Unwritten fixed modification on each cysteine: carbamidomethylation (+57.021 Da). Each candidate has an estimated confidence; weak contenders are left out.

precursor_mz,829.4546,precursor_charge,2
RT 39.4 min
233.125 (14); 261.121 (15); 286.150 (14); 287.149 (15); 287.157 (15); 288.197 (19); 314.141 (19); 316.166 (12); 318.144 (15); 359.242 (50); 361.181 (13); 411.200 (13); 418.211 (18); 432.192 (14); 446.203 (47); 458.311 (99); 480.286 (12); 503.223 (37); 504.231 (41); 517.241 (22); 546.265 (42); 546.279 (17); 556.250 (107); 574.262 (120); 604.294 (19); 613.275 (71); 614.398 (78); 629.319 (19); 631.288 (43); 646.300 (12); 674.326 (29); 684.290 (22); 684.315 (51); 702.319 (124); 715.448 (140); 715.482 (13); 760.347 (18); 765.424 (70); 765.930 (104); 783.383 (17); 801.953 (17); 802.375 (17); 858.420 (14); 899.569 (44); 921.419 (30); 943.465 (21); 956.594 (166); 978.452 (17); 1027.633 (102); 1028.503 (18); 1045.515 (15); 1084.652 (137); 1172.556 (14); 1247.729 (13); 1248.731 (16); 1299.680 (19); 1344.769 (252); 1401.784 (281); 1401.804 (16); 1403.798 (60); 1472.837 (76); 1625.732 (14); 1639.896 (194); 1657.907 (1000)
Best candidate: GAGAGPYGAGALTGVVALR
Probability correct: 99%
Other contenders: none
PTMs: none
Precursor error: -0.1 ppm
Intensity explained: 81%
Bond coverage: 13 of 18
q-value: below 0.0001
Protein: Iron-regulated outer membrane virulence protein (CCNA_01196, A0A0H3C8V7)
Measured neutral mass: 1656.895 Da
Fragment ions: 1657.907 [precursor+], 1401.784 [y(15)+], 1344.769 [y(14)+], 956.594 [y(10)+], 715.448 [y(7)+], 1084.652 [y(12)+], 702.319 [b(9)+], 574.262 [b(7)+], 556.250 [b(7)-H2O+], 765.930 [y(17)++ isotope], 1027.633 [y(11)+], 458.311 [y(4)+], 614.398 [y(6)+], 1472.837 [y(16)+], 613.275 [b(8)-H2O+], 765.424 [y(17)++], 684.315 [b(9)-H2O+], 359.242 [y(3)+], 446.203 [int(PYGAG)], 899.569 [y(9)+], 631.288 [b(8)+], 546.265 [a(7)+], 674.326 [a(9)+], 517.241 [int(PYGAGA)], 943.465 [b(12)+], 1299.680 [b(16)+], 314.141 [b(5)+], 1248.731 [y(13)+ isotope], 318.144 [int(GPY)], 286.150 [a(5)+], 411.200 [b(6)+], 1247.729 [y(13)+]

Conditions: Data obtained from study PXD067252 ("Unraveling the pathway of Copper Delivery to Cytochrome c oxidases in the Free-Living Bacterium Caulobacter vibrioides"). Sample organism: Caulobacter vibrioides NA1000. The sample: strain: NA1000; material: whole cells. Enzyme: trypsin. Acquisition instrument: timsTOF Pro.